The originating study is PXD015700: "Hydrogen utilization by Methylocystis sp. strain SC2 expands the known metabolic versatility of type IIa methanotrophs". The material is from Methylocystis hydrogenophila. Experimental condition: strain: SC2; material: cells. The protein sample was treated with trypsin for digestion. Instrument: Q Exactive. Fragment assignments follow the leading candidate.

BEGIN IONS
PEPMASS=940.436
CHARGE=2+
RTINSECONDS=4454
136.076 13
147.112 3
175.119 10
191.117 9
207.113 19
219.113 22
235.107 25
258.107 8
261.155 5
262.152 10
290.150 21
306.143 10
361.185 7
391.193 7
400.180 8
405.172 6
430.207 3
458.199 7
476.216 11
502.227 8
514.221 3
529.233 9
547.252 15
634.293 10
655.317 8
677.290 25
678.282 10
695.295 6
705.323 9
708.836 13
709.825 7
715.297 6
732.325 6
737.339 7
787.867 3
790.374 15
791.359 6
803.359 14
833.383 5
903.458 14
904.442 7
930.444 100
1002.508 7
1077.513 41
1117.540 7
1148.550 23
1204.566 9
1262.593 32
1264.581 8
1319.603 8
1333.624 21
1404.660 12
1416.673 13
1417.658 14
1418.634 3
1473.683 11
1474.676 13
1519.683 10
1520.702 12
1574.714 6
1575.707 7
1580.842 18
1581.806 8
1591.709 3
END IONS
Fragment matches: 175.119 is y1, 191.117 is a2, 219.113 is b2, 258.107 is AAD internal, 262.152 is y2, 290.150 is b3, 361.185 is b4, 391.193 is y3, 430.207 is NAFP internal, 458.199 is b5-H2O, 476.216 is b5, 529.233 is b6-H2O, 547.252 is b6, 634.293 is y5, 705.323 is y6, 715.297 is b8-NH3, 732.325 is b8, 803.359 is b9, 833.383 is y7, 930.444 is y8, 1077.513 is y9, 1148.550 is y10, 1262.593 is y11, 1333.624 is y12, 1404.660 is y13, 1519.683 is y14
Ranked matches: {"AFAADAANAFPQAGWESR": "99%"}
Modified residues: none; Explained intensity: 54%; Backbone bonds with an ion: 15 of 17; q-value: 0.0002; Source protein: FtsX-like permease family protein (F7D13_00130, A0ABX6EDH9); Protein positions: 232-249; Order not fixed by the main ion series: A1-F2, G14-W15